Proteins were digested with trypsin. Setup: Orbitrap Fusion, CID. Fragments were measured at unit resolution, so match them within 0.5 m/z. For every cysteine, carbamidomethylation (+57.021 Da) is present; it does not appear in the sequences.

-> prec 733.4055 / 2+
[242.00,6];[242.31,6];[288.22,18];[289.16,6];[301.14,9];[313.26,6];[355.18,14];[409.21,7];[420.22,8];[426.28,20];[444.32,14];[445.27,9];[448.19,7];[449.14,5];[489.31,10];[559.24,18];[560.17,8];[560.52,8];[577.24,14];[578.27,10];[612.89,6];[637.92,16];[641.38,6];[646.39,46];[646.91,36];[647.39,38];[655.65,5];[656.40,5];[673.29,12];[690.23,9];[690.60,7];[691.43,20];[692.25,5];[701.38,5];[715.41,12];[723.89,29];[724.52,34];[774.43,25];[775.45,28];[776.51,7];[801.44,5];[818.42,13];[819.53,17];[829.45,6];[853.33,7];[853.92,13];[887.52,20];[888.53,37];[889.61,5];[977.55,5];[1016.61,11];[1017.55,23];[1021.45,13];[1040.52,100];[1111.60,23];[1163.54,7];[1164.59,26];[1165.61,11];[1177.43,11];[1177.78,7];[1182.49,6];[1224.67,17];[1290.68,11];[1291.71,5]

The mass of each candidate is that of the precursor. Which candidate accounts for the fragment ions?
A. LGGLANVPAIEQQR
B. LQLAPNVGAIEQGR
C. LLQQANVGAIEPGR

B
b and y ions that find a matching peak: 4 for A, 12 for B and 3 for C.

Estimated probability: 98%
Peaks accounted for:
y(4): 489.31
y(6): 673.29
y(8): 829.45
y(10): 1040.52
y(11): 1111.60
y(12): 1224.67
y(12) 2+: 612.89
b(2): 242.31
b(3): 355.18
b(4): 426.28
b(10): 977.55
b(13): 1291.71
y(6)-NH3: 656.40
b(4)-NH3: 409.21
b(8)-H2O: 775.45
precursor-H2O 2+: 724.52